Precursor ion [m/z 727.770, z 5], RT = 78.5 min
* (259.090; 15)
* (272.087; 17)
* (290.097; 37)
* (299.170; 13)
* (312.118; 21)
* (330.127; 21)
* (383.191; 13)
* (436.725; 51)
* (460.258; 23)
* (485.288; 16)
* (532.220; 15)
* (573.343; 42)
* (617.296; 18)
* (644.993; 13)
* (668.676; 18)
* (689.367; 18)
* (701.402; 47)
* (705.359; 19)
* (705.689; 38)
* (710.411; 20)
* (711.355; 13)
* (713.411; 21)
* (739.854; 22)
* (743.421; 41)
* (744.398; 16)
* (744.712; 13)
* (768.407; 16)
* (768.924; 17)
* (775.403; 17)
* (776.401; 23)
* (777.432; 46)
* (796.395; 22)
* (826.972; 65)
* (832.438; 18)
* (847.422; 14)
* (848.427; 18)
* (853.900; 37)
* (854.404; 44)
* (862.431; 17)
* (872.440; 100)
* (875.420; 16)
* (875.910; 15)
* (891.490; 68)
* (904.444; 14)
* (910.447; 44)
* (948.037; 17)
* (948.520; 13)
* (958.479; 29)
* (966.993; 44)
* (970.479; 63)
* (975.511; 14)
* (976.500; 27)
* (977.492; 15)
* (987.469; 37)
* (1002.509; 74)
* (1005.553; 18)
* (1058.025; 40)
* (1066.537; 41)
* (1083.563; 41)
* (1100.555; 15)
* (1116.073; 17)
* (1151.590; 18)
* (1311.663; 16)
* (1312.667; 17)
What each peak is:
  872.44 b8-NH3
  1002.51 y17++
  436.73 b8-NH3++
  701.40 b6
  966.99 y16++
  910.45 y15++
  854.40 y14++ isotope
  573.34 b5
  1066.54 y18++
  1058.03 y18-NH3++
  853.90 y14++
  958.48 b9-H2O
  976.50 b9
  460.26 b4
  796.40 y13++
  739.85 y12++
  312.12 int. EEA-H2O
  330.13 int. EEA
  1151.59 y20++
  668.68 y17+++
  832.44 b7
  1116.07 y19++
  862.43 y7
  259.09 int. EE
  975.51 y8
  711.36 y18+++
  299.17 int. AVQ
  644.99 y16+++
First choice: KM(ox)ALIQMGSVEEAVQALIDLHNHDLGENHHLR
Estimated confidence: almost certain
Elemental formula: C155H252N48O49S2
Explained intensity: 50%
Organism: Homo sapiens
Measured neutral mass: 3633.814 Da
Stretches of unproven order: K1-L4, G8-S9, V10-E12, H21-D24, G26-R32

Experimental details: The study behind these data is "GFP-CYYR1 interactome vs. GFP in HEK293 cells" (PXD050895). Source organism: Homo sapiens. Conditions of this sample: strain: HEK293; material: cell lysate; extract: GFP-Trap affinity pull-down. Proteins were cut into peptides with trypsin. For these measurements the instrument was Q Exactive HF-X and fragmentation was done by HCD.